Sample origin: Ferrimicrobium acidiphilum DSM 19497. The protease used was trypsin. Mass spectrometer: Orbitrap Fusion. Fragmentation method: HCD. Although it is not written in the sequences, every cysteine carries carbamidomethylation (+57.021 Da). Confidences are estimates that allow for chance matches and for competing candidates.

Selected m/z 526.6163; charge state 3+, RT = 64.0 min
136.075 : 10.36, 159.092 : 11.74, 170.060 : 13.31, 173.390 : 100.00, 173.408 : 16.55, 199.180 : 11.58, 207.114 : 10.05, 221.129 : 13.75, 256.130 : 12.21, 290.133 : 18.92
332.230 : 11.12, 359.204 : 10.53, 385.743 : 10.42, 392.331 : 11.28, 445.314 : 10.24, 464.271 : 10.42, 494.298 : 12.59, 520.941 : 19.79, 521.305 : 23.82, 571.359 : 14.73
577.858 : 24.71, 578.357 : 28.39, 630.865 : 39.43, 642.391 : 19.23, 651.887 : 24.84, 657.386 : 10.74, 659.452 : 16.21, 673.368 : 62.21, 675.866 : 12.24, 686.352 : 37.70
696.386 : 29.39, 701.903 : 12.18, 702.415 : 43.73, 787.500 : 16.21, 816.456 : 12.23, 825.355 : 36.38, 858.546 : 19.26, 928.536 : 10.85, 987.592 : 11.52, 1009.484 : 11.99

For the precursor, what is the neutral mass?
Computed: 1576.827 Da. Method: (m/z − 1.00728) × 3.

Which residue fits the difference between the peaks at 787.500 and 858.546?
The peaks are 71.046 apart, matching alanine (A) with residue mass 71.037.

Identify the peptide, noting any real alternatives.
WMSSVQ[Deamidated]AQTILGKK, 0.99

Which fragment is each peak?
332.230 [y3], 445.314 [y4], 659.452 [y6], 787.500 [y7], 858.546 [y8], 987.592 [y9], 494.298 [y9++], 630.865 [y12++], 696.386 [y13++], 385.743 [y7-NH3++], 290.133 [a2], 520.941 [precursor-NH3+++], 159.092 [imm W]

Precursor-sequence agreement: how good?
Expected m/z 526.6167; deviation -0.8 ppm.

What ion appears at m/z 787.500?
The signal at m/z 787.500 is annotated y7: the last 7 residues (QTILGKK), charge 1+.